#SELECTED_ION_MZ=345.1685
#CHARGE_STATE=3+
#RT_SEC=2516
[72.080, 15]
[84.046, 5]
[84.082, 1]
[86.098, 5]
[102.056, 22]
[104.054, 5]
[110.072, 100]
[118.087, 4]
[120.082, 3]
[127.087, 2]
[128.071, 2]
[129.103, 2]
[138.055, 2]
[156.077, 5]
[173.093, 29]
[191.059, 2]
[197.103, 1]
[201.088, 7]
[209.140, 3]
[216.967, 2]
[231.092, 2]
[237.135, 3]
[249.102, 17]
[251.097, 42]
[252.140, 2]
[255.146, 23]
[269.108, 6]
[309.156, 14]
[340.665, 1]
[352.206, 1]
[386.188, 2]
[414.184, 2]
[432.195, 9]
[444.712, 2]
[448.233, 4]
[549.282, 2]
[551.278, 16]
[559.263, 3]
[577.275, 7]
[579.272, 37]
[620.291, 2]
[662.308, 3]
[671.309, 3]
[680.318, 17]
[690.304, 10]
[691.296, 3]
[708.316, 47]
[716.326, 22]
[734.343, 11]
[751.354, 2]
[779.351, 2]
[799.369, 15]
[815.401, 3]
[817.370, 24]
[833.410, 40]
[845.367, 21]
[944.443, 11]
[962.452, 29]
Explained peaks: immonium V 72.080, immonium E-H2O 84.046, immonium E 102.056, immonium M 104.054, immonium H 110.072, y1+ 118.087, immonium F 120.082, a2+ 173.093, b2+ 201.088, y2-H2O+ 237.135, y2+ 255.146, int MH 269.108, y3+ 386.188, int GRSF 448.233, y5+ 620.291, a7+ 751.354, b7+ 779.351, y7-H2O+ 815.401, y7+ 833.410, y8-H2O+ 944.443, y8+ 962.452
Plausible peptides:
1. AEGRSFMHV [99%]
Mods: none
Calculated mass: 1032.4811 Da
Explained intensity: 47%
Cleavages seen: 6 of 8
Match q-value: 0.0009
Residues whose order the peaks leave open: G3-R4, S5-F6

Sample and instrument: The sample under study is from Homo sapiens. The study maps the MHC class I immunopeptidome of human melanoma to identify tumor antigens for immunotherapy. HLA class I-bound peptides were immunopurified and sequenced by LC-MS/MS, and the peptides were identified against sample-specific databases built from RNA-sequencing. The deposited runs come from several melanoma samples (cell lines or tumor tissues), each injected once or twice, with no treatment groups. Digestion: none; peptides measured without protease treatment. Spectrometer: orbitrap.